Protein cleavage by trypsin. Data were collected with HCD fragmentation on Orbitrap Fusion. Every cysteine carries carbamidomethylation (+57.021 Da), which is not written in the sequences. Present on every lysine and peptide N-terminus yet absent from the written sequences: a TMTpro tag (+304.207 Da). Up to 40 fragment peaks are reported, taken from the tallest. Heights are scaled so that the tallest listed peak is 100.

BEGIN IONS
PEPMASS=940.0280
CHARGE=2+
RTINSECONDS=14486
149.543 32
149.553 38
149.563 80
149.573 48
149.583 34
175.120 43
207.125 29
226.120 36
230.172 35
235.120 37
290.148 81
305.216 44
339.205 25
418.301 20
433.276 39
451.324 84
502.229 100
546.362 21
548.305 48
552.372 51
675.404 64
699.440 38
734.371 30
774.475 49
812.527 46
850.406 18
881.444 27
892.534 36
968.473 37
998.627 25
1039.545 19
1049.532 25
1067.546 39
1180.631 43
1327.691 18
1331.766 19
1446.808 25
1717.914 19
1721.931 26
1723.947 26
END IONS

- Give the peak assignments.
  451.324 -> y1+, 552.372 -> y2+, 699.440 -> y3+, 812.527 -> y4+, 998.627 -> y6+, 1331.766 -> y9+, 1446.808 -> y10+, 433.276 -> b1+, 548.305 -> b2+, 734.371 -> b4+, 881.444 -> b5+, 968.473 -> b6+, 1067.546 -> b7+, 1180.631 -> b8+, 1327.691 -> b9+, 1049.532 -> b7-H2O+, 1039.545 -> a7+, 305.216 -> whole tag

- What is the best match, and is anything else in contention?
  - QDGQ[Deamidated]FSVLFTK, 0.98

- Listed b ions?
  b1, b2, b4, b5, b6, b7, b8 and b9.